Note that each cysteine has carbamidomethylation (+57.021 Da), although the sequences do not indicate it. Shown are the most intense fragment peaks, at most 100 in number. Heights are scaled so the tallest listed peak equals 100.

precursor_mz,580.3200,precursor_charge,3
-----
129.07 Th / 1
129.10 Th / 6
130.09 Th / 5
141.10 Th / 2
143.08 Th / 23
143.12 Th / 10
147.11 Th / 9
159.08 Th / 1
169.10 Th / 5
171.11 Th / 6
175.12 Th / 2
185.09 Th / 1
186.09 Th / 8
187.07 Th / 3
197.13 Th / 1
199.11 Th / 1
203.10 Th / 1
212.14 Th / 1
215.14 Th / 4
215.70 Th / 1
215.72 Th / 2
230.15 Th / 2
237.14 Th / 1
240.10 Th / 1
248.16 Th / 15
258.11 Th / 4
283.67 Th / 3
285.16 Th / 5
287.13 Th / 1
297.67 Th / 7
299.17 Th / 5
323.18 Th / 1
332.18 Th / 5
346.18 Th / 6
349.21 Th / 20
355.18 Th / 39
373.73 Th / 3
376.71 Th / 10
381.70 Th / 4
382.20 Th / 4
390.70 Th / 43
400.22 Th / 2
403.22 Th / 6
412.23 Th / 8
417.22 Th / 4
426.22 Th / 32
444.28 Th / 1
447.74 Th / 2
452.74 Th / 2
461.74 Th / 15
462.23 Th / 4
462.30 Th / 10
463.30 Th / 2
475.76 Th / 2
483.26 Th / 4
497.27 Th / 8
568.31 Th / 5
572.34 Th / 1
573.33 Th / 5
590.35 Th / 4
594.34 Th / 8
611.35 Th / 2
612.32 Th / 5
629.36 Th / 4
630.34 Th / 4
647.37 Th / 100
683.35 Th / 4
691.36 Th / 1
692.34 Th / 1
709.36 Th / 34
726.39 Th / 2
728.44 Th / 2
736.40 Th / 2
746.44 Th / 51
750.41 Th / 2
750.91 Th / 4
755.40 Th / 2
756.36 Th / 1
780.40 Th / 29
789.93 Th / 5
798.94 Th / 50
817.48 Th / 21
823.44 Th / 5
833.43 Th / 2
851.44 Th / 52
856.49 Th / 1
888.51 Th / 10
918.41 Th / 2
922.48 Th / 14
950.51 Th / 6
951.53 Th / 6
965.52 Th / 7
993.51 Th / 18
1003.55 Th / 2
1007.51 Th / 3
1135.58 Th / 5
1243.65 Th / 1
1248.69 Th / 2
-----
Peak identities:
y1 +K	147.11
y2 +T	248.16
y3 +T	349.21
y5 +QL	590.35
y6 +G	647.37
y7 +V	746.44
y7^2	373.73
y8 +A	817.48
y9 +A	888.51
y10 +D	1003.55
y15^2	750.41
y16^2 +P	798.94
b2 +AA	143.08
b8	736.40
b9 +D	851.44
b9^2	426.22
b10 +A	922.48
b10^2	461.74
b11 +A	993.51
y1-18	129.10
y1-17	130.09
y2-18	230.15
y3-17	332.18
y4-18	444.28
y5-18	572.34
y5-17	573.33
y6-18	629.36
y6-17	630.34
y7-18	728.44
y16-18^2	789.93
b9-18	833.43
b9-18^2	417.22
b10-18^2	452.74
a3	212.14
a9	823.44
a11	965.52
internal-AP-28	141.10
internal-AV-28	143.12
internal-AD-28	159.08
internal-AP	169.10
internal-AV	171.11
internal-TT-18	185.09
internal-GQ	186.09
internal-AD	187.07
internal-LT-18	197.13
internal-PT	199.11
internal-TT	203.10
internal-LT	215.14
internal-ADA	258.11
internal-VGQ	285.16
internal-GQL	299.17
internal-GQLT	400.22
internal-PTRAPA	594.34
Candidate: AAPTRAPADAAVGQLTTK
Confidence: 0.99
Modified residues: none
Elemental formula: C74H127N23O25
Theoretical neutral mass: 1737.9373 Da
Protein match: Carnitine O-acetyltransferase (FRAAL1805, Q0RPS4)
Residues: 231-248
Species: Frankia alni
Measured neutral mass: 1737.938 Da

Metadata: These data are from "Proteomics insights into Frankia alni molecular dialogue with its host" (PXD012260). The sample is from Frankia alni ACN14a. Sample details: strain: ACN14a. Proteins were subjected to digestion with trypsin. Run on Q Exactive.